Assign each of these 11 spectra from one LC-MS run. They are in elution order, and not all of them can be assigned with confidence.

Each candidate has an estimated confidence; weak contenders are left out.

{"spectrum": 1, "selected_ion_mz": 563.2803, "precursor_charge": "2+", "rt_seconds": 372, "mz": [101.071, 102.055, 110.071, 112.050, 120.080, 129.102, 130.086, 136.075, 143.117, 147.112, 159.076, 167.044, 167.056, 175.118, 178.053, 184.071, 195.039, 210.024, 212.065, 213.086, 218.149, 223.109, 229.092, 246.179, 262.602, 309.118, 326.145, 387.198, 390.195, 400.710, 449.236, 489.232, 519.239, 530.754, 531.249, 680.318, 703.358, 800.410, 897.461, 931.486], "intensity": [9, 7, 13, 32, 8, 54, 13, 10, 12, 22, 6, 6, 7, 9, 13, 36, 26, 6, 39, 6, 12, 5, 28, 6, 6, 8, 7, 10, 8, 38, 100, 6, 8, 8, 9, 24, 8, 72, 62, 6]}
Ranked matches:
1) NNPPAIED(cam)AK [0.70]
Precursor neutral mass: 1124.546 Da
Marked peaks:
449.236	y8^2
800.410	y7
897.461	y8
129.102	y1-H2O
212.065	b2-NH3
400.710	y7^2
229.092	b2
680.318	int. PPAIED(cam)
147.112	y1
130.086	y1-NH3
218.149	y2
703.358	y6
309.118	b3-NH3
519.239	y4
390.195	y3
326.145	b3
102.055	Imm-E

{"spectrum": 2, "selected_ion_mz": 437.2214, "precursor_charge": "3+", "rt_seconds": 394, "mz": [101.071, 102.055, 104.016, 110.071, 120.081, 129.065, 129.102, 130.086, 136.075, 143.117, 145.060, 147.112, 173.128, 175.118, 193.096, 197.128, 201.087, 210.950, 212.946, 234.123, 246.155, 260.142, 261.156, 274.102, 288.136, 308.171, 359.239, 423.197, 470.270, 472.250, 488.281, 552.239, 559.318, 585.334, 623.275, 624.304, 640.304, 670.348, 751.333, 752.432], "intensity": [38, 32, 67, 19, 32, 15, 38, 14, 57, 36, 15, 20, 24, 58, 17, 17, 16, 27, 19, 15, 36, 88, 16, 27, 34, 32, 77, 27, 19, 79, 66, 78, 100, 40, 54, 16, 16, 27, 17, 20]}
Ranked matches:
1) (cam)-IHDEAQAELAR [0.40]
2) IH(cam)DEAQAELAR [0.25]
3) IHD(cam)EAQAELAR [0.05]
The fragments leave the site open.
Precursor neutral mass: 1308.642 Da
Marked peaks for the first candidate:
559.318	y5
552.239	b4
359.239	y3
488.281	y4
175.118	y1
623.275	b5
101.071	Imm-Q
143.117	a1
246.155	y2
102.055	Imm-E
308.171	b2
670.348	y6-NH3
423.197	b3
110.071	Imm-H
470.270	y4-H2O
751.333	b6
201.087	int. EA

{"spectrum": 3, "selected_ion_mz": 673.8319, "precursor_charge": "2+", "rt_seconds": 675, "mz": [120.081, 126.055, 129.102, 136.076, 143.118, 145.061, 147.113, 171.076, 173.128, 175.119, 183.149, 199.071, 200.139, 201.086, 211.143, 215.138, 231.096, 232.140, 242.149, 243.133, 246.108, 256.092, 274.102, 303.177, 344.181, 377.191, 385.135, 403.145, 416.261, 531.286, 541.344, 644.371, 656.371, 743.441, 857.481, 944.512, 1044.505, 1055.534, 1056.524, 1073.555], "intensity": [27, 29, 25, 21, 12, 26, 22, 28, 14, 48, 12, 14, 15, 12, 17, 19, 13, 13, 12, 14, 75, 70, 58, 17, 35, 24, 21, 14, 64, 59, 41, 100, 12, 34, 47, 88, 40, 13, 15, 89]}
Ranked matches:
1) (cam)-DTESNVLDLQR [0.45]
2) D(cam)TESNVLDLQR [0.25]
The fragments leave the site open.
Precursor neutral mass: 1345.649 Da
Marked peaks for the first candidate:
644.371	y5
1073.555	y9
944.512	y8
246.108	a2
256.092	b2-H2O
416.261	y3
531.286	y4
274.102	b2
175.119	y1
857.481	y7
743.441	y6
145.061	a1
385.135	b3-H2O
303.177	y2
1056.524	y9-NH3
403.145	b3
231.096	int. TE
242.149	int. LQ

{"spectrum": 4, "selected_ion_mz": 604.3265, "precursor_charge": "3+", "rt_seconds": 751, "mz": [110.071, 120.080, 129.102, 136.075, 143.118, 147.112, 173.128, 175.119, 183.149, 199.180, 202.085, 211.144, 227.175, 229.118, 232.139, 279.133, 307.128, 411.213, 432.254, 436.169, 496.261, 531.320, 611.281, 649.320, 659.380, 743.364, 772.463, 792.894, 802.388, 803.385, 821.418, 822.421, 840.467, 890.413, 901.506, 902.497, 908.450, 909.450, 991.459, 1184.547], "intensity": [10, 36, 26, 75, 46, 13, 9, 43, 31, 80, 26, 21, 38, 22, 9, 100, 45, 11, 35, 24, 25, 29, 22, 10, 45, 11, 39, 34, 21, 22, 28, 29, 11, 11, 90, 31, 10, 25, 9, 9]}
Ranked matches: no reliable match
Precursor neutral mass: 1809.958 Da

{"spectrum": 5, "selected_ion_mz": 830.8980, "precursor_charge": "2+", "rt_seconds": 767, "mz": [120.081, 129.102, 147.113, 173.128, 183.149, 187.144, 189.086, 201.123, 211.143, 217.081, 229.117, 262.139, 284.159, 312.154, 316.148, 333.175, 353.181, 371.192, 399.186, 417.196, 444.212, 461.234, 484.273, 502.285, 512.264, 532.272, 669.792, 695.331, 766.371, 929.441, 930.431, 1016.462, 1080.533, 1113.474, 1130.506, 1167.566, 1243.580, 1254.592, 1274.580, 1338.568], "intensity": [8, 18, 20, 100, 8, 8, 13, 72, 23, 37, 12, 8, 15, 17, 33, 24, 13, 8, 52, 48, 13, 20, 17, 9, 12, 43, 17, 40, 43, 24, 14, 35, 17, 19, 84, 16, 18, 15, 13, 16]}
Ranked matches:
1) SLDTINSYAYAQADK isolated at M+1 [0.99]
Protein match: DOCK family protein (zizA, Q86I66)
Organism: Dictyostelium discoideum
Precursor neutral mass: 1659.781 Da (M+1 peak)
Marked peaks:
173.128	a2
1130.506	y10
201.123	b2
399.186	b4-H2O
417.196	b4
766.371	y7
532.272	y5
695.331	y6
217.081	int. DT
1016.462	y9
316.148	b3
929.441	y8
333.175	y3
147.113	y1
461.234	y4
1113.474	y10-NH3
129.102	y1-H2O
1243.580	y11
189.086	int. DT-CO
444.212	y4-NH3
512.264	b5-H2O
229.117	int. LD
262.139	y2

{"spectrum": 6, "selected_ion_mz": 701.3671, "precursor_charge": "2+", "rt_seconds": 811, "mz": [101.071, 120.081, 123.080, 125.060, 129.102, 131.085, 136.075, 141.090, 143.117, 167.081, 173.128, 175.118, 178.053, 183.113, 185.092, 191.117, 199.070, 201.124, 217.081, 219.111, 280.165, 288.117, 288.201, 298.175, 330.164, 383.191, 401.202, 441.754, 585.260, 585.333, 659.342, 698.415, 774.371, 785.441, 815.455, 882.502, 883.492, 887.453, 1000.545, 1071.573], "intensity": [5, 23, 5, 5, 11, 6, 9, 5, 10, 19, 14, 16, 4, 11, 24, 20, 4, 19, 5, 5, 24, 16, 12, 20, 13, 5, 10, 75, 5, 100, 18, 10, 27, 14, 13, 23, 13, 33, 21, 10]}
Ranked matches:
1) LSEALLDNEQLR isolated at M+1 [0.90]
Protein match: Transforming acidic coiled-coil-containing protein (tacc1, Q553N8)
Organism: Dictyostelium discoideum
Precursor neutral mass: 1400.720 Da (M+1 peak)
Marked peaks:
887.453	y7
774.371	y6
1000.545	y8
201.124	b2
659.342	y5
288.117	int. SEA
175.118	y1
173.128	a2
330.164	b3
288.201	y2
183.113	b2-H2O
401.202	b4
1071.573	y9
383.191	b4-H2O
101.071	Imm-Q

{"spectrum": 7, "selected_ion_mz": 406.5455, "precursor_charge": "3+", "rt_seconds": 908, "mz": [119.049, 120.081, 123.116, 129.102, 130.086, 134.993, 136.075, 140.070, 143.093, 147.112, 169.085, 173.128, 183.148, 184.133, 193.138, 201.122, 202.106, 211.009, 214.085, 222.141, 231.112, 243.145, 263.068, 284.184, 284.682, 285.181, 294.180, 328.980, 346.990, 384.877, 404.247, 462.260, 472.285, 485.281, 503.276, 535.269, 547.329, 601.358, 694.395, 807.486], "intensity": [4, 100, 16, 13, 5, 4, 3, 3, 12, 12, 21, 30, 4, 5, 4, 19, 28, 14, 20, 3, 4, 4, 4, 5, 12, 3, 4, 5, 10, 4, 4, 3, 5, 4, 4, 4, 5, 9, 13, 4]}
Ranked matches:
1) FM(ox)DLFRPFK isolated at M+1 [0.90]
Protein match: J domain-containing protein (dnajc13, Q54LZ3)
Organism: Dictyostelium discoideum
Precursor neutral mass: 1216.615 Da (M+1 peak)
Marked peaks:
120.081	Imm-F
129.102	y1-H2O
694.395	y5
147.112	y1
130.086	y1-NH3
547.329	y4
503.276	y8-CH4SO^2
807.486	y6
384.877	parent-CH4SO^3
535.269	y8^2
294.180	y2
404.247	y6^2
231.112	b2-CH4SO

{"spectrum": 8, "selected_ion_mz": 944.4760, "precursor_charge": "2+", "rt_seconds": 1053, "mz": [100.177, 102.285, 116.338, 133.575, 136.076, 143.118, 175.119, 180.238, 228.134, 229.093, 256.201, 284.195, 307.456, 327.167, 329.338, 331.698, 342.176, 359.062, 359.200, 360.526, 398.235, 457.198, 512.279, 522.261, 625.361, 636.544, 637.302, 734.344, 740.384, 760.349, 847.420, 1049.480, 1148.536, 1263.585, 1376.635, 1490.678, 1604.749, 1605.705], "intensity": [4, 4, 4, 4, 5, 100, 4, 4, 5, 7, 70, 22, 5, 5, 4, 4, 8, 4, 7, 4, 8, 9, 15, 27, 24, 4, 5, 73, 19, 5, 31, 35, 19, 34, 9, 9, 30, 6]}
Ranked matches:
1) (cam)-IINNLDVSDIPDYSPR [0.70]
Precursor neutral mass: 1886.937 Da
Marked peaks:
143.118	a1
734.344	y6
256.201	a2
1049.480	y9
1263.585	y11
847.420	y7
1604.749	y14
522.261	y4
625.361	b5
284.195	b2
1148.536	y10
740.384	b6
512.279	b4
457.198	int. NNLD
1490.678	y13
1376.635	y12
398.235	b3
342.176	y3-NH3
229.093	int. NN
359.200	y3
228.134	int. IN
637.302	y5
136.076	Imm-Y
175.119	y1

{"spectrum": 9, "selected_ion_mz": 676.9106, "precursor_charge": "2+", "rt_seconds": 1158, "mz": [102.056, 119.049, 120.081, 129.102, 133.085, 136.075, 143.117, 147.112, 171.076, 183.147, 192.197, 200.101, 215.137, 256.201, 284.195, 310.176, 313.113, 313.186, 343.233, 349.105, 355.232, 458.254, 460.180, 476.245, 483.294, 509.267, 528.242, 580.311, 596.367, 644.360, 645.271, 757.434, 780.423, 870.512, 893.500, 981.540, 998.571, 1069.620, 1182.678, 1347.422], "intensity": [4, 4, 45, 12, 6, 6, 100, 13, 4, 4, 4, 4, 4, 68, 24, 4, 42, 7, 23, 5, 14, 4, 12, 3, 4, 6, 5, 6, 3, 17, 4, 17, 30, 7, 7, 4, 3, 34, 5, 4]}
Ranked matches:
1) (cam)-IIAQLLSVDPVK [0.70]
Precursor neutral mass: 1351.807 Da
Marked peaks:
143.117	a1
256.201	a2
1069.620	y10
284.195	b2
343.233	y3
757.434	y7
644.360	y6
355.232	b3
147.112	y1
129.102	y1-H2O
870.512	y8
313.186	int. IAQ
458.254	y4
483.294	b4
981.540	y9-NH3
200.101	int. AQ
998.571	y9
596.367	b5

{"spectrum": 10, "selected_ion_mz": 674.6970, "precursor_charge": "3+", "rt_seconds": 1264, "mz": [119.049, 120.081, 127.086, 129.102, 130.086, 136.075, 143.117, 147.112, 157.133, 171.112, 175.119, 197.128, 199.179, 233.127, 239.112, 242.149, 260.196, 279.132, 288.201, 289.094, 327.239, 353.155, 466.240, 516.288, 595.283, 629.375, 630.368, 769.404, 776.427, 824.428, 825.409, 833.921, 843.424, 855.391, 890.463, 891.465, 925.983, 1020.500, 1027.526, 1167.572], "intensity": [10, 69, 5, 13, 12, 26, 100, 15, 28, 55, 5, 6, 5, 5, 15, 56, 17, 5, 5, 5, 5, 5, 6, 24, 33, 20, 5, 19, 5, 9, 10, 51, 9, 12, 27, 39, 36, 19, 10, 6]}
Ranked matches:
1) GLAIESLRDEIYC(cam)QLIK isolated at M+1 [0.90]
Protein match: Myosin-I heavy chain (myoI, Q9U1M8)
Organism: Dictyostelium discoideum
Precursor neutral mass: 2021.069 Da (M+1 peak)
Marked peaks:
143.117	a2
242.149	b3
171.112	b2
833.921	y13^2
925.983	y15^2
890.463	y14^2
136.075	Imm-Y
769.404	y12^2
260.196	y2
147.112	y1
129.102	y1-H2O
130.086	y1-NH3
825.409	y13-NH3^2
824.428	y6
289.094	int. C(cam)Q

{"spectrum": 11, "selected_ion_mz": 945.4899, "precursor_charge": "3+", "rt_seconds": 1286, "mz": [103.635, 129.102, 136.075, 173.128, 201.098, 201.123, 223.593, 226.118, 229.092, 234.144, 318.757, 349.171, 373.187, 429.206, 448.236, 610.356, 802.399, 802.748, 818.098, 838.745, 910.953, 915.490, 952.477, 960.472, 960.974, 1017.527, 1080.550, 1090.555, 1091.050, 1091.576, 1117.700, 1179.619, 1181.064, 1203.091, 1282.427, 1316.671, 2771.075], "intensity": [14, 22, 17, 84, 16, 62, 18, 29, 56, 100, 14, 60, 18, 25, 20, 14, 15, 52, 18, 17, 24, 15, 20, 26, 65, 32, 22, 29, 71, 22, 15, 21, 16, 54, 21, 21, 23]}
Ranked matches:
1) SLNNPQFLVNNYLHVQDLYLVDSK isolated at M+1 [0.75]
2) SLNNPQFLVN(deam)NYLHVQDLYLVDSK [0.05]
3) SLNNPQFLVNN(deam)YLHVQDLYLVDSK [0.05]
The 1 Da shift has two readings: isotope or deamidation.
Protein match: EGF-like domain-containing protein (DDB_G0270488, Q55E77)
Organism: Dictyostelium discoideum
Precursor neutral mass: 2833.448 Da (M+1 peak)
Marked peaks for the first candidate:
234.144	y2
173.128	a2
1091.050	y18^2 iso1
201.123	b2
349.171	y3
229.092	int. NN
1090.555	y18^2
226.118	int. PQ
429.206	b4
910.953	y15^2
129.102	y1-H2O
1080.550	y9
1179.619	y10
1316.671	y11
448.236	y4
952.477	y8
373.187	int. PQF
136.075	Imm-Y
201.098	int. NN-CO

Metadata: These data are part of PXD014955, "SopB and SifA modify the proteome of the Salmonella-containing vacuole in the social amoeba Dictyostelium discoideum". The study's record names Dictyostelium discoideum and Salmonella enterica subsp. enterica serovar Typhimurium str. 14028S. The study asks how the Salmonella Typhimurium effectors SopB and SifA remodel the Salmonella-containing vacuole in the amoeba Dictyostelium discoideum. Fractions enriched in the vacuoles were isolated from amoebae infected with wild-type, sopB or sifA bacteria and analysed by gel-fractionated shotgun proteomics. Recorded for this sample: fraction: gel slice 2. Digestion of the proteins employed trypsin. Instrument: Q Exactive; fragmentation: HCD.